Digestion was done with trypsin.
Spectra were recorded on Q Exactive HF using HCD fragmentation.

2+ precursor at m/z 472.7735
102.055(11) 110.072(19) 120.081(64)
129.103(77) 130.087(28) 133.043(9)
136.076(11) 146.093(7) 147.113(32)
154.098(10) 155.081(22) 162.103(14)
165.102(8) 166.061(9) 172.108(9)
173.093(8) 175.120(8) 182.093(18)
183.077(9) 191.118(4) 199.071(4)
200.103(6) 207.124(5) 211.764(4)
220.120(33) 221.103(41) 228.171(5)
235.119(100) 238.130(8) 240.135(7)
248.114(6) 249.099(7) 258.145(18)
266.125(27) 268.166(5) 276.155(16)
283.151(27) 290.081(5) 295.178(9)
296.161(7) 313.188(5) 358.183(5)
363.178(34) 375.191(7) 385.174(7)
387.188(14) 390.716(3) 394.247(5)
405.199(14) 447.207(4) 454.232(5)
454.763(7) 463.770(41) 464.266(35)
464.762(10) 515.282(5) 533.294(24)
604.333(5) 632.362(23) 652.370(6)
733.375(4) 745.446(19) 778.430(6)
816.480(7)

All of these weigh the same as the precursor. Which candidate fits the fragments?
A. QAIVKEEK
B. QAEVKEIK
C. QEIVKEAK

Final answer: A, QAIVKEEK. Ion matches (b and y): 9 for A, 4 for B and 2 for C.

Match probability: 0.99
Matched peaks: 102.06 [imm E], 129.10 [y1-H2O], 130.09 [y1-NH3], 147.11 [y1], 172.11 [a2], 182.09 [b2-H2O], 183.08 [b2-NH3], 200.10 [b2], 258.15 [y2-H2O], 276.16 [y2], 295.18 [b3-H2O], 296.16 [b3-NH3], 313.19 [b3], 387.19 [y3-H2O], 390.72 [b7-H2O++], 394.25 [b4-H2O], 405.20 [y3], 463.77 [precursor-H2O++], 464.27 [precursor-NH3++], 515.28 [y4-H2O], 533.29 [y4], 632.36 [y5], 652.37 [b6-NH3], 745.45 [y6], 816.48 [y7]